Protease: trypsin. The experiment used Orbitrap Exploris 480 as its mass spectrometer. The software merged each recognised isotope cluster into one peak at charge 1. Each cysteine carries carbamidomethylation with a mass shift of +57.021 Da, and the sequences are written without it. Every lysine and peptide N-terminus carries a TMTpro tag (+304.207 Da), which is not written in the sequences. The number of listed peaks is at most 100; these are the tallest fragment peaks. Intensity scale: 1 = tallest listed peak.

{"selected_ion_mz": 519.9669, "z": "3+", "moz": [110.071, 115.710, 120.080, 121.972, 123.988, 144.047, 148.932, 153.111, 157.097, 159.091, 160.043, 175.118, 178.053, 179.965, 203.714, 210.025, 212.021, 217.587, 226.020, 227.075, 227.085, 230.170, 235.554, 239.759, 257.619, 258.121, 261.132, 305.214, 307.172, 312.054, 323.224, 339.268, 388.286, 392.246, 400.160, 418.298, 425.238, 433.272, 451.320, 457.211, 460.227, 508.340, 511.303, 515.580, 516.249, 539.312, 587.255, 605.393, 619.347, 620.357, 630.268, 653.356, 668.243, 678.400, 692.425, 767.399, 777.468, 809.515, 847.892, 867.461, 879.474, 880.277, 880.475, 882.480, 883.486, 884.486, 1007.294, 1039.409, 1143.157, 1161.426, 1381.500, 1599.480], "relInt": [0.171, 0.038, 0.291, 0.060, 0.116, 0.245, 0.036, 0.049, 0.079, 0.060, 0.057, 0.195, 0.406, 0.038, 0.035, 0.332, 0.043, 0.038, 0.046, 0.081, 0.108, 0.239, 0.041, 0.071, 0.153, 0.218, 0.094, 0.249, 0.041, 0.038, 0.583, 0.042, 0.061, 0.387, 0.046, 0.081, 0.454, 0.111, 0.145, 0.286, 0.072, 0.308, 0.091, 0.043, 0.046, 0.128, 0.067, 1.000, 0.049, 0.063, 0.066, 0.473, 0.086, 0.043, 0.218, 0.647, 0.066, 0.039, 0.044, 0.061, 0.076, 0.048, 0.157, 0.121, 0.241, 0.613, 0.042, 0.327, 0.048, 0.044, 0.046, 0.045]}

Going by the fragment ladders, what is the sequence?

The precursor at m/z 519.9669, charge 3+, has a neutral mass of 1556.879 Da.

y series from the C-terminal end, starting value H2O + H+ (19.018):
y1 451.320: +432.302 = K(+304.21)
y2 508.340: +57.020 = G
y3 605.393: +97.053 = P
y4 692.425: +87.032 = S
Mass difference, last y ion to MH+: 865.46 = a stretch of undetermined residues

b-ion ladder, read starting at the N-terminus, from a single proton (1.007):
b1 392.246: +391.239 = S with the terminal +304.21
b2 539.312: +147.066 = F
b3 653.356: +114.044 = N
b4 767.399: +114.043 = N

Joining the ladders at b 767.399 and y 692.425: 99.07 = V

The matched peptide reads SFNNVSPGK and has a calculated mass of 1556.881 Da.

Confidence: 99%
Peak annotations: y1 at 451.320, y2 at 508.340, y3 at 605.393, y4 at 692.425, b1 at 392.246, b2 at 539.312, b3 at 653.356, b4 at 767.399, imm(F) at 120.080, intact tag at 305.214